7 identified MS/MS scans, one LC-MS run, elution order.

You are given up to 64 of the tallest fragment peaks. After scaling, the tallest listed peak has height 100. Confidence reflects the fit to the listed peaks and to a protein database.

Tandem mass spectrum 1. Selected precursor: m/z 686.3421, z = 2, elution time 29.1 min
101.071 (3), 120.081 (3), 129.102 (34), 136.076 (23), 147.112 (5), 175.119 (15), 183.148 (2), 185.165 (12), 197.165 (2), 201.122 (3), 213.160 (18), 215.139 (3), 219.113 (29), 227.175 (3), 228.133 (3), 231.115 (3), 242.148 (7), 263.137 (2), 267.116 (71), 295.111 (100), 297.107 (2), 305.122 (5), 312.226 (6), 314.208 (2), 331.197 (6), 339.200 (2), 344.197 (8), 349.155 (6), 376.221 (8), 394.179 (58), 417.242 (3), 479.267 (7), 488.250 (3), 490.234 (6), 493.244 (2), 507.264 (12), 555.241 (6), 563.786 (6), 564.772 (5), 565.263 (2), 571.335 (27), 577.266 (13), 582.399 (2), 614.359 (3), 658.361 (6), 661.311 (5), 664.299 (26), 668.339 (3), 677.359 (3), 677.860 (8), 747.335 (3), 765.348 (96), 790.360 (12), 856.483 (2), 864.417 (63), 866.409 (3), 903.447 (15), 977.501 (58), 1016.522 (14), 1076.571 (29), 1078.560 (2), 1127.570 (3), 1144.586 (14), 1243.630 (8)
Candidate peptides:
1) YMVLVTSSNSNR selected as M+1 | 0.99
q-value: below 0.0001 | Residues the ladder does not order: Y1-M2, N9-N11
Marked peaks: 295.111 = b2, 765.348 = y7, 267.116 = a2, 864.417 = y8, 977.501 = y9, 394.179 = b3, 1076.571 = y10, 664.299 = y6, 136.076 = immonium Y, 213.160 = int(VL), 175.119 = y1, 577.266 = y5, 507.264 = b4, 185.165 = int(VL-CO), 344.197 = int(MVL), 479.267 = a4, 490.234 = y4, 312.226 = int(VLV), 201.122 = int(VT), 747.335 = y7-H2O, 231.115 = int(MV), 314.208 = int(LVT)

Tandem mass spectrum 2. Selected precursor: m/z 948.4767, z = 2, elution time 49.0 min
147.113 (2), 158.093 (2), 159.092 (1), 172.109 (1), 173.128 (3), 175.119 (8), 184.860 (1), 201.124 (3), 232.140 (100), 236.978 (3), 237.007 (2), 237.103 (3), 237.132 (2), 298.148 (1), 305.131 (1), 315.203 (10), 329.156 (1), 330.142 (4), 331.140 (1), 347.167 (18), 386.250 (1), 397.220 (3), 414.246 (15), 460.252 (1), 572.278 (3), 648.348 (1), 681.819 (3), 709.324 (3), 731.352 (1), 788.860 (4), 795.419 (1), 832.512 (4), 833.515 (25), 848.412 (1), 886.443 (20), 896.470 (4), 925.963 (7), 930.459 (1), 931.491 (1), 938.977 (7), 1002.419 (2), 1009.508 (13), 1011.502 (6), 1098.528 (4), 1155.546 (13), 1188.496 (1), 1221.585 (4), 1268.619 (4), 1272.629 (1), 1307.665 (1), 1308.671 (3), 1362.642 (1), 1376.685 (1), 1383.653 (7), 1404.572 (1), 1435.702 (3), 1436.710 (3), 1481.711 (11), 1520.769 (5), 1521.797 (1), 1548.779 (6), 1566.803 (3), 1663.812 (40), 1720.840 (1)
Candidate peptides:
1) VTGRPYPDVTWYIN[Deamidated]GR selected as M+1 | 0.90
Residues the ladder does not order: V1-T2, G3-R4, P5-Y6, P7-D8, V9-W11
Marked peaks: 232.140 = y2, 1663.812 = b14, 886.443 = b8, 347.167 = y3, 414.246 = b4, 1009.508 = y8, 1481.711 = y12, 175.119 = y1, 938.977 = precursor-H2O(2+), 1548.779 = b13, 1221.585 = y10, 330.142 = y3-NH3, 201.124 = b2, 1436.710 = b12+i, 1435.702 = b12, 397.220 = b4-NH3, 173.128 = a2, 158.093 = y1-NH3, 1272.629 = b11, 159.092 = immonium W, 329.156 = y3-H2O, 460.252 = y4, 1720.840 = b15, 386.250 = a4

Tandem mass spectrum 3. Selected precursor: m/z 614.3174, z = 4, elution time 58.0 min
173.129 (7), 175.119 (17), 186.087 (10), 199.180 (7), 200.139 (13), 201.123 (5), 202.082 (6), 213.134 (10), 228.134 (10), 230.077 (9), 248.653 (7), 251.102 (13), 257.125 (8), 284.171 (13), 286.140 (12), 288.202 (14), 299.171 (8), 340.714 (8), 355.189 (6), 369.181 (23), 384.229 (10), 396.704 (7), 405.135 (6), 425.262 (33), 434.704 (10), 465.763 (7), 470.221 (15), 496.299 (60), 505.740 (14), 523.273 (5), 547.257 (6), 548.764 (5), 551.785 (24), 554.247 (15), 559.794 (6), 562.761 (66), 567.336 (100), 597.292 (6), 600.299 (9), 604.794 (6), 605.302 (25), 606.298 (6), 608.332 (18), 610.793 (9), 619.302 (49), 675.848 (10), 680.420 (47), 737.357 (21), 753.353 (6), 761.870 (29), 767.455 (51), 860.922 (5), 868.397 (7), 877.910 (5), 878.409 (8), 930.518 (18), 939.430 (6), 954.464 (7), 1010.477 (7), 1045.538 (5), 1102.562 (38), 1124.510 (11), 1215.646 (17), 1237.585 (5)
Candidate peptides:
1) NDKLEHMAANILGDYSLAAHIR selected as M+2 | 0.99
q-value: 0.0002 | Residues the ladder does not order: N1-D2, K3-E5
Marked peaks: 567.336 = y5, 562.761 = b10(2+), 496.299 = y4, 767.455 = y7, 619.302 = b11(2+), 680.420 = y6, 1102.562 = y10, 425.262 = y3, 761.870 = b14(2+), 551.785 = y10(2+), 369.181 = b6(2+), 737.357 = b6, 930.518 = y8, 608.332 = y11(2+), 175.119 = y1, 1215.646 = y11, 554.247 = b10-NH3(2+), 470.221 = b8(2+), 288.202 = y2, 505.740 = b9(2+), 284.171 = y5(2+), 251.102 = int(YS), 200.139 = int(NI-CO), 286.140 = int(LGD), 1124.510 = b10, 384.229 = y7(2+), 186.087 = int(AN), 228.134 = int(NI), 213.134 = y3(2+), 434.704 = b7(2+), 675.848 = b12(2+), 600.299 = b5, 230.077 = b2, 610.793 = b11-NH3(2+), 340.714 = y6(2+), 878.409 = b16-NH3(2+), 299.171 = int(ANI), 257.125 = int(AAN), 173.129 = int(SL-CO), 868.397 = b7, 248.653 = y4(2+), 465.763 = y8(2+), 1010.477 = b9, 939.430 = b8, 753.353 = b14-NH3(2+), 202.082 = a2, 877.910 = b16-H2O(2+), 201.123 = int(SL), 1045.538 = y9, 523.273 = y9(2+)

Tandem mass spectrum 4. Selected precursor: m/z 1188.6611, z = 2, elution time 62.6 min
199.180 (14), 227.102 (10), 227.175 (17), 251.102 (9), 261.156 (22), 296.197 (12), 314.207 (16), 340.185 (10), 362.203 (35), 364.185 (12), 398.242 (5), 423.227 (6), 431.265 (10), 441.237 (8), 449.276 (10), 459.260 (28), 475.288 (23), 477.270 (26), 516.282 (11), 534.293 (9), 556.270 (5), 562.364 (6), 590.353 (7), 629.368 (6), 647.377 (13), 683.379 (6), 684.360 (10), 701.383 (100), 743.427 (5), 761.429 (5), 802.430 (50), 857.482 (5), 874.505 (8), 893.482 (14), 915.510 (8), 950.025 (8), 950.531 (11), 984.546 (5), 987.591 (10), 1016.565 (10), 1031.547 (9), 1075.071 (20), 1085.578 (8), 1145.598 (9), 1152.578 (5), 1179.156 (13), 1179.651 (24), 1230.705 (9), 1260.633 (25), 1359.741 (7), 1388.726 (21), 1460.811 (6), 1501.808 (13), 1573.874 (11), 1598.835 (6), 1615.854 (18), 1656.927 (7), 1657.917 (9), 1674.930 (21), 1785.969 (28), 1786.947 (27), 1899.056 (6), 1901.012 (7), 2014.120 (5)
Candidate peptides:
1) LISYIGLNLKDETITPELTNK selected as M+1 | 0.99
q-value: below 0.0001 | Residues the ladder does not order: P16-E17, N20-K21
Marked peaks: 701.383 = y6, 802.430 = y7, 362.203 = y3, 459.260 = b4-H2O, 1785.969 = y16, 477.270 = b4, 1260.633 = y11, 1179.651 = precursor-NH3(2+), 475.288 = y4, 261.156 = y2, 1388.726 = y12, 1674.930 = b15, 1075.071 = y19(2+), 1615.854 = y14, 227.175 = b2, 314.207 = b3, 199.180 = a2, 893.482 = y16(2+), 647.377 = b6, 1179.156 = precursor-H2O(2+), 1501.808 = y13, 296.197 = b3-H2O, 364.185 = int(ISY), 1573.874 = b14, 950.531 = y17(2+)+i, 684.360 = y6-NH3, 1016.565 = y9, 449.276 = a4, 987.591 = b9, 227.102 = int(PE), 340.185 = int(PEL), 1145.598 = y10, 1230.705 = b11, 1031.547 = y18(2+), 1657.917 = b15-NH3, 251.102 = int(SY), 915.510 = y8, 441.237 = int(ITPE), 874.505 = b8, 950.025 = y17(2+), 1656.927 = b15-H2O, 1359.741 = b12, 590.353 = b5, 1901.012 = b17, 629.368 = b6-H2O, 683.379 = y6-H2O, 1598.835 = y14-NH3, 1460.811 = b13, 1899.056 = y17, 2014.120 = b18, 857.482 = b8-NH3, 398.242 = int(IGLN)

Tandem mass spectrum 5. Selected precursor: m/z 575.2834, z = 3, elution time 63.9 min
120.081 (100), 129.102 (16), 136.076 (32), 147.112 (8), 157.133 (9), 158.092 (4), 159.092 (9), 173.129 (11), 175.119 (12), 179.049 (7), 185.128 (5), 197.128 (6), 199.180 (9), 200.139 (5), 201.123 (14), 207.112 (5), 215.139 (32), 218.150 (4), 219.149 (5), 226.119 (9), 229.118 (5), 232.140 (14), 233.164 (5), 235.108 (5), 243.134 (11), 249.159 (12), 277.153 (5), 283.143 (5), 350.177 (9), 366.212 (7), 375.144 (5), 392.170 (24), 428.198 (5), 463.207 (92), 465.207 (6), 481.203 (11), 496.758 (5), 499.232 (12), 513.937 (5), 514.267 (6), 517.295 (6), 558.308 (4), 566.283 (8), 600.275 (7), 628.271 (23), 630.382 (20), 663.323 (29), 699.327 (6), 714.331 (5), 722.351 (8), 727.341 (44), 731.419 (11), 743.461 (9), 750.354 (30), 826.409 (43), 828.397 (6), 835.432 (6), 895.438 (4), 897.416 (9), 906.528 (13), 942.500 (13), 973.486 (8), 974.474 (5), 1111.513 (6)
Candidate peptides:
1) DLDHFVVFSSIAC[Carbamidomethyl]GR selected as M+1 | 0.99
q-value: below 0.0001 | Residues the ladder does not order: D1-L2, D3-H4, S10-I11
Marked peaks: 120.081 = immonium F, 463.207 = y4, 727.341 = b6, 826.409 = b7, 750.354 = y7, 663.323 = y6, 392.170 = y3, 628.271 = b5, 201.123 = a2, 232.140 = y2, 499.232 = int(DHFV), 175.119 = y1, 481.203 = b4, 157.133 = int(IA-CO), 897.416 = y8, 600.275 = a5, 185.128 = int(IA), 229.118 = b2, 375.144 = y3-NH3, 207.112 = int(FS-CO), 235.108 = int(FS), 158.092 = y1-NH3

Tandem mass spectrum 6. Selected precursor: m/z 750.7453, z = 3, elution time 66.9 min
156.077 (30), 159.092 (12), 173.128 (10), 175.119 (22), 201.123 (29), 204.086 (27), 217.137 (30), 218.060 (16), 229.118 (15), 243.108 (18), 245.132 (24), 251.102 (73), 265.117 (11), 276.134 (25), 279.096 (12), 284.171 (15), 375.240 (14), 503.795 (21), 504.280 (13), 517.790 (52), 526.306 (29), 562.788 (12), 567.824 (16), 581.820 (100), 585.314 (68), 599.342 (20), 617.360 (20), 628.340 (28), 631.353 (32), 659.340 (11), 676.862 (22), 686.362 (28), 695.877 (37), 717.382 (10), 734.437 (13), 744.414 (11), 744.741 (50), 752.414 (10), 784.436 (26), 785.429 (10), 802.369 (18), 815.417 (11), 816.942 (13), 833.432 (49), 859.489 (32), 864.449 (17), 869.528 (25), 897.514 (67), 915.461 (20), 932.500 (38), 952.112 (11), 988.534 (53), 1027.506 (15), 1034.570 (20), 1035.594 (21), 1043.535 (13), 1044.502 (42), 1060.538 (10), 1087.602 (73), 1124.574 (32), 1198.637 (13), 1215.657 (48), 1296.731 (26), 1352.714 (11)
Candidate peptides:
1) RSILEANLHQVEIELESIR selected as M+1 | 0.99
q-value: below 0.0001 | Residues the ladder does not order: R1-E5, A6-N7, S17-I18
Marked peaks: 581.820 = b10(2+), 1087.602 = y9, 897.514 = b8, 988.534 = y8, 517.790 = b9(2+), 744.741 = precursor-NH3(3+), 1215.657 = y10, 695.877 = b12(2+), 859.489 = y7, 631.353 = b11(2+), 201.123 = int(SI), 784.436 = b7, 676.862 = y11(2+), 175.119 = y1, 1034.570 = b9, 617.360 = y5, 599.342 = b5, 229.118 = int(VE), 375.240 = y3, 504.280 = y4, 816.942 = b14(2+), 1198.637 = y10-NH3, 1352.714 = y11, 744.414 = precursor-H2O(3+), 173.128 = int(SI-CO), 752.414 = b13(2+)

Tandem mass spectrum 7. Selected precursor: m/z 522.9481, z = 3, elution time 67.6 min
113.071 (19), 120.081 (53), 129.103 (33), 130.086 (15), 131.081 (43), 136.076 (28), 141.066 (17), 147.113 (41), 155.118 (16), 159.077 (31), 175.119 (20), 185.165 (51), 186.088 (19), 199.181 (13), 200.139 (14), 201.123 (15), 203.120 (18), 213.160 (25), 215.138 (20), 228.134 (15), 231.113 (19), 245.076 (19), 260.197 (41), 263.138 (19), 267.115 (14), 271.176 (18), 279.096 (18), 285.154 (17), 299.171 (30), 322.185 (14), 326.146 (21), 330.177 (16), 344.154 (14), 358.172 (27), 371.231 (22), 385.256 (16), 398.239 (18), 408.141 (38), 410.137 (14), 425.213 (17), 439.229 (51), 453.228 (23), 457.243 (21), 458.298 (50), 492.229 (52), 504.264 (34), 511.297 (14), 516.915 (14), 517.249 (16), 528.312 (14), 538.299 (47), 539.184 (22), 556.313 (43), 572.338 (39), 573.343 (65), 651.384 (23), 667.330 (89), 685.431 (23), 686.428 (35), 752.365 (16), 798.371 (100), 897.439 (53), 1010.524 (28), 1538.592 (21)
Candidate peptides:
1) GTGGAIVLVMYDEIK selected as M+1 | 0.99
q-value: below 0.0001 | Residues the ladder does not order: G1-T2, G3-A5, D12-E13
Marked peaks: 798.371 = y6, 667.330 = y5, 897.439 = y7, 439.229 = b6-H2O, 185.165 = int(IV-CO), 538.299 = b7-H2O, 556.313 = b7, 131.081 = a2, 260.197 = y2, 147.113 = y1, 408.141 = int(YDE), 504.264 = y4, 129.103 = y1-H2O, 159.077 = b2, 299.171 = int(GGAI), 136.076 = immonium Y, 1010.524 = y8, 213.160 = int(IV), 651.384 = b8-H2O, 371.231 = y3-H2O, 539.184 = int(MYDE), 457.243 = b6, 326.146 = b5-H2O, 245.076 = int(DE), 186.088 = int(GGA), 279.096 = int(YD), 141.066 = b2-H2O, 130.086 = y1-NH3, 528.312 = a7, 344.154 = b5, 410.137 = int(MYD)

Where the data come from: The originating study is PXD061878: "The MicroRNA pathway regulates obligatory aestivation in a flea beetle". The sample material stems from Psylliodes chrysocephalus. The study asks whether the microRNA pathway regulates obligatory summer dormancy (aestivation) in the cabbage stem flea beetle. Female adults fed dsRNA against Dicer-1 and Drosha, or control dsRNA against GFP, were sampled before aestivation (5 days) and during aestivation (15 days), with controls also at 30 days. Whole-body proteomes were compared by label-free quantification. Conditions of this sample: material: whole body, adult females (pool of 4). Protease for the digest: trypsin. Measured on Q Exactive (HCD).